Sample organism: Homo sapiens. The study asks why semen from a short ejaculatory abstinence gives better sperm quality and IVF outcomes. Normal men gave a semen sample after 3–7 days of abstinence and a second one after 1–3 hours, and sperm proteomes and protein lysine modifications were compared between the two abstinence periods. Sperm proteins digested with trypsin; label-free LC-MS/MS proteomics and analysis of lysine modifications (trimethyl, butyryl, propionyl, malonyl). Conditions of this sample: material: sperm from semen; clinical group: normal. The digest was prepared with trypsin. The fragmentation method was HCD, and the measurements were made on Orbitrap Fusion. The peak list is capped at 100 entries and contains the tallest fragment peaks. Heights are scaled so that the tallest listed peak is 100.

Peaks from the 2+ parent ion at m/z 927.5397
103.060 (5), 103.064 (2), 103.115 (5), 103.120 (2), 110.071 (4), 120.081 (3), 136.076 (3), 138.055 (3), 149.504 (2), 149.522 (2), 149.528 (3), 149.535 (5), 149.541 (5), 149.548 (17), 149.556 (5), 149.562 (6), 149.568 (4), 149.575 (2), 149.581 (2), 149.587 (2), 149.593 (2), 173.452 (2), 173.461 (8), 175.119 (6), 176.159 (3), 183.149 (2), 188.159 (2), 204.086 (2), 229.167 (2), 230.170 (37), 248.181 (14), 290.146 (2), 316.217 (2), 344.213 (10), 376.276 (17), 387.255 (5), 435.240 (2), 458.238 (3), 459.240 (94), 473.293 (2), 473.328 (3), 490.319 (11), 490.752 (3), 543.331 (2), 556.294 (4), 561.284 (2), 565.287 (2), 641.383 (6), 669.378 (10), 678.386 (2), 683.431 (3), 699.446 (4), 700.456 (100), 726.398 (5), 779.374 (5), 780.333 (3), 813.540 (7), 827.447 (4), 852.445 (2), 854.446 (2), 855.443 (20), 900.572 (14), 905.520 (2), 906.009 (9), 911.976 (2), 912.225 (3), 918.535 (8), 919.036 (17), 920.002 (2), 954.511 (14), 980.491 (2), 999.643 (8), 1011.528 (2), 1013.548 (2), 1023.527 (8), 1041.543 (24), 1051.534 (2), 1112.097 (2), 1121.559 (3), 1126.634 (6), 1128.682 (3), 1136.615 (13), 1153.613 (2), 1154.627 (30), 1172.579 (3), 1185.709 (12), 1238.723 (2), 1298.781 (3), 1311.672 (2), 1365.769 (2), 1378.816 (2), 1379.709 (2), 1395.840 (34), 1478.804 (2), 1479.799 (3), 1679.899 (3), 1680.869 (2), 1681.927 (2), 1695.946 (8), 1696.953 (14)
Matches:
1. [TMT6plex]-NDPIGEVSIPLNK[TMT6plex] (high)
Formula: C77[13C]8H142N18[15N]2O25
Species: Homo sapiens
Neutral mass: 1853.065 Da
Order not shown by the fragments: P10-L11
Fragment annotation: 376.276 y1 +K[TMT6plex], 490.319 y2 +N, 700.456 y4 +PL, 813.540 y5 +I, 900.572 y6 +S, 999.643 y7 +V, 1128.682 y8 +E, 1185.709 y9 +G, 1298.781 y10 +I, 1395.840 y11 +P, 344.213 b1 +[TMT6plex]-N, 459.240 b2 +D, 556.294 b3 +P, 669.378 b4 +I, 726.398 b5 +G, 855.443 b6 +E, 954.511 b7 +V, 1041.543 b8 +S, 1154.627 b9 +I, 1478.804 b12 +PLN, 473.293 y2-17, 683.431 y4-17, 641.383 y10-17^2+, 1378.816 y11-17, 1023.527 b8-18, 1136.615 b9-18, 316.217 a1, 827.447 a6, 1013.548 a8, 1126.634 a9, 918.535 precursor-18^2+, 919.036 precursor-17^2+, 230.170 intact tag, 1479.799 b12 M+1